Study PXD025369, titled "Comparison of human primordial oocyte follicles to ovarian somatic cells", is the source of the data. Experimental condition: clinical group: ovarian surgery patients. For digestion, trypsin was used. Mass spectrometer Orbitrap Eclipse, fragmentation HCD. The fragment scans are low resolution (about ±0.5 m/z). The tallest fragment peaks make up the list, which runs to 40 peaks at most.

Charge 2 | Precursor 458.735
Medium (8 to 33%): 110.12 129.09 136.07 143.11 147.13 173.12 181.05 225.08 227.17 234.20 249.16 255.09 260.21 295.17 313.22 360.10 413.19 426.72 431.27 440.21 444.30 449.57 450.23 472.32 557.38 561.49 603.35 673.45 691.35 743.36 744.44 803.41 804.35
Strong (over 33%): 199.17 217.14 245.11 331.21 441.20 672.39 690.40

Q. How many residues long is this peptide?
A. It has 8 residues.

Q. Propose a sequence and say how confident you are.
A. DEDLLPSK - almost certain, 99%

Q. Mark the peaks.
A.
mz,ion
147.13,y_1
234.20,y_2
331.21,y_3
444.30,y_4
557.38,y_5
672.39,y_6
245.11,b_2
360.10,b_3
129.09,y_1-H2O
313.22,y_3-H2O
227.17,b_2-H2O
217.14,a_2
673.45,y_6 isotope

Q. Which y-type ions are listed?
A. y1, y2, y3, y4, y5 and y6.